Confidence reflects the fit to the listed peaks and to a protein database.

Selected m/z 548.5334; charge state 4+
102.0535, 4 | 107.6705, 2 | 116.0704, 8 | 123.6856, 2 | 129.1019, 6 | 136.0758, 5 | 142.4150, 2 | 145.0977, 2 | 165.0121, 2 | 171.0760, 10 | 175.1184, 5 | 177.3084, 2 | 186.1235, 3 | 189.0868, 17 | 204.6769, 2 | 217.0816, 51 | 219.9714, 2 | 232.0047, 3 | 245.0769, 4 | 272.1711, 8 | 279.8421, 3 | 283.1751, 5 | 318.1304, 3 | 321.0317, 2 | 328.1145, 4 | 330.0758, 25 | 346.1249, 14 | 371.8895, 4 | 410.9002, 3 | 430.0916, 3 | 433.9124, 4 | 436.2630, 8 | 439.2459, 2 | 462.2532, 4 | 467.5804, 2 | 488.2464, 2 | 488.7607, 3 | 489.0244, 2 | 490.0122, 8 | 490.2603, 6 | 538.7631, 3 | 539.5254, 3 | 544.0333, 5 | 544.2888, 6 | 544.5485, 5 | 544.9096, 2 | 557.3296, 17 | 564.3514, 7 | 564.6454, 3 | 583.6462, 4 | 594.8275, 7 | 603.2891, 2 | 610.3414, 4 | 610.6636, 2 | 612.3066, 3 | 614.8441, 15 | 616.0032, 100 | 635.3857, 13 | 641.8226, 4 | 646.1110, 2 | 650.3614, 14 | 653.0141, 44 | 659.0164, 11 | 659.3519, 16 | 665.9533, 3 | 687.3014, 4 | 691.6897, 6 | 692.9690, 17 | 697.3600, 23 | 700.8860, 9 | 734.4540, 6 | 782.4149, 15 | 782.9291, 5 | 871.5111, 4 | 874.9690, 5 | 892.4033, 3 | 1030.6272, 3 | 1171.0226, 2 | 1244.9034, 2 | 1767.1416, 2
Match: TDEPGKYTADGGKHVAYIIR
Est. probability: 99%
Share of listed intensity explained: 63%
Bonds covered: 15 of 19
Source protein: Lipocalin-1 (LCN1, P31025)
Protein's organism: Homo sapiens
Precursor neutral mass: 2190.104 Da
Order not fixed by the main ion series: G11-K13, Y17-I19
Peaks accounted for:
y1: 175.12
y4: 564.35
y5: 635.39
y6: 734.45
y7: 871.51
y7(2+): 436.26
y10(2+): 557.33
y10(3+): 371.89
y11(2+): 614.84
y12(2+): 650.36
y12(3+): 433.91
y13(2+): 700.89
y14(2+): 782.41
y15(3+): 564.65
y16(2+): 874.97
y16(3+): 583.65
y17(3+): 616.00
y17(4+): 462.25
y18(3+): 659.02
y19(3+): 697.36
b2: 217.08
b3: 346.12
b8: 892.40
b3-H2O: 328.11
a2: 189.09
a3: 318.13
parent-H2O(4+): 544.03
int(GK): 186.12
int(DE): 245.08
int(PGK): 283.18
Imm-E: 102.05
Imm-Y: 136.08
parent-H2O(4+) 13C: 544.29
y18(3+) 13C: 659.35

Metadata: The sample was taken from Homo sapiens. The sample was digested using trypsin. Peptides were fragmented with HCD.